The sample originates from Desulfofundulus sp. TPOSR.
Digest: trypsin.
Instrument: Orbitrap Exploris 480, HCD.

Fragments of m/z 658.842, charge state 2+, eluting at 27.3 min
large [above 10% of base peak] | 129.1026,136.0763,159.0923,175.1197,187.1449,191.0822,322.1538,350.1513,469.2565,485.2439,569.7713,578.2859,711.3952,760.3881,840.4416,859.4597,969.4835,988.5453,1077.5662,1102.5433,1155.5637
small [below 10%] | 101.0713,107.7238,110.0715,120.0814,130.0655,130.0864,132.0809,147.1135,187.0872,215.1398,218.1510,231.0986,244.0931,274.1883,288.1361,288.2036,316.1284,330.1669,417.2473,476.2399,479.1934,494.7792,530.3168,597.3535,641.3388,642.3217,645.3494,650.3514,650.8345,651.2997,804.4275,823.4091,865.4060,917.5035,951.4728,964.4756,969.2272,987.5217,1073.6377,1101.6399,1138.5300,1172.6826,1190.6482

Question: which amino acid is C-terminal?
Arginine, written R.

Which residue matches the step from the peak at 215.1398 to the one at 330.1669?
The gap is 115.0271, which matches aspartate (D), residue mass 115.0269.

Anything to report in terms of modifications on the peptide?
No reportable modification.

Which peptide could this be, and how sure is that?
TIDQVDDLEIR
Probability: 99%

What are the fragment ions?
y1 (175.1197); y2 (288.2036); y3 (417.2473); y6 (760.3881); y7 (859.4597); y8 (987.5217); y9 (1102.5433); b2 (215.1398); b3 (330.1669); a2 (187.1449); Imm-Q (101.0713)
Likely co-fragmented peptide: YWEENKFFR, 2+, precursor 659.82. Ions: b2 (350.1513); y3 (469.2565); b3 (479.1934); y4 (597.3535); y5 (711.3952); y6 (840.4416); y7 (969.4835); y8 (1155.5637)